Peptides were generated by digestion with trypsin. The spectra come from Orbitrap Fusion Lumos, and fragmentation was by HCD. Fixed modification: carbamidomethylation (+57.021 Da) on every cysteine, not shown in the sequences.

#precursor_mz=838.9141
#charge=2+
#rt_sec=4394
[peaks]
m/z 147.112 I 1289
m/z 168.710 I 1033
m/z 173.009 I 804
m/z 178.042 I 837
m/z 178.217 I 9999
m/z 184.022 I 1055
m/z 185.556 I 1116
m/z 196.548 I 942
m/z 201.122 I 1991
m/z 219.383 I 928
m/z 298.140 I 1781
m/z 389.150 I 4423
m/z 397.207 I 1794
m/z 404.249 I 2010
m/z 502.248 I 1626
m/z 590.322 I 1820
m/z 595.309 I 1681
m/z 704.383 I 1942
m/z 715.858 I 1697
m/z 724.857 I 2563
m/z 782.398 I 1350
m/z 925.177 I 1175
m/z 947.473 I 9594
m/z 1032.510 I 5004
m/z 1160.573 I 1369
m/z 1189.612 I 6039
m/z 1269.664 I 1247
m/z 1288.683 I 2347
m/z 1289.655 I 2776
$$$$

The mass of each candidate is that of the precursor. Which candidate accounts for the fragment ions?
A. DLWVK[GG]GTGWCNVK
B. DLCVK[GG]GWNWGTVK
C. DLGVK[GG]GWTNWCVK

B, DLCVK[GG]GWNWGTVK. Series b and y, matched ions: 2 for A, 10 for B and 2 for C.

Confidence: 99%
Assignments: y1 +K 147.112 | y4 +GTV 404.249 | y5 +W 590.322 | y6 +N 704.383 | y8 +GW 947.473 | y9 +K[GG] 1189.612 | y9++ 595.309 | y10 +V 1288.683 | y11++ +C 724.857 | b3 +DLC 389.150 | y11-H2O++ 715.858 | a2 201.122